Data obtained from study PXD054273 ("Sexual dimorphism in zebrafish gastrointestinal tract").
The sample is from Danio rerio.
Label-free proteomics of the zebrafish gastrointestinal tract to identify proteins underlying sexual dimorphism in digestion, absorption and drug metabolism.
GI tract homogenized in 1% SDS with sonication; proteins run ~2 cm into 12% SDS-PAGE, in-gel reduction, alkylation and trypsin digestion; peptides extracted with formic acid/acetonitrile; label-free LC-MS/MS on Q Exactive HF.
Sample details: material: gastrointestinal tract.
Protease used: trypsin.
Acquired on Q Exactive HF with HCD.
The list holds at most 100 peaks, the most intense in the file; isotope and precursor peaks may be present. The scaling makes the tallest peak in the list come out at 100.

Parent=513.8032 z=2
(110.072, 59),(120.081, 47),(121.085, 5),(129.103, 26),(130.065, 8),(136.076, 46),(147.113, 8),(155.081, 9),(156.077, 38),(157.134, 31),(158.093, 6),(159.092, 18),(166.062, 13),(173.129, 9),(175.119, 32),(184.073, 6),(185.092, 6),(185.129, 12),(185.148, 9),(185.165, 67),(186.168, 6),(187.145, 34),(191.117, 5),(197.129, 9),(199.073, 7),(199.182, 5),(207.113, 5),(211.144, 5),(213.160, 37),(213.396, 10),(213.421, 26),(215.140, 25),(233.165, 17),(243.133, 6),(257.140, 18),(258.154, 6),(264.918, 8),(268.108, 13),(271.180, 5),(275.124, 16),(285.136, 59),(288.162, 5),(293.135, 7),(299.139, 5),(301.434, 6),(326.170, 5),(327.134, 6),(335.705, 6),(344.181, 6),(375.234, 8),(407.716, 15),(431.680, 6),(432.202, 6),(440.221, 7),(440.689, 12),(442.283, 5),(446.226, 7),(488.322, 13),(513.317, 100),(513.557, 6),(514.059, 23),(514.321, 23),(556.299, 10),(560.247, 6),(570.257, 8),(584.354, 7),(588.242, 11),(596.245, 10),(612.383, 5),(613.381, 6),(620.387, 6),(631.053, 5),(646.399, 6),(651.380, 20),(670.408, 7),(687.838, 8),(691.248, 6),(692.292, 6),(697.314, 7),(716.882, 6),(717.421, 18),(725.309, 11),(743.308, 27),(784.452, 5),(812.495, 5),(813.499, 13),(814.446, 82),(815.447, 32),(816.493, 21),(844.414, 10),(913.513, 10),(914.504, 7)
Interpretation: IVYYLLSR
Confidence in the match: 0.50
Next best: LVYYILSR (0.50)
The I/L forms fit the peaks equally well.
Peak assignments under the best match: 175.119 y1, 375.234 y3, 488.322 y4, 651.380 y5, 814.446 y6, 913.513 y7, 213.160 b2, 158.093 y1-NH3, 185.165 a2, 440.221 internal-YYL, 136.076 imm. Y, 186.168 a2 M+1, 815.447 y6 M+1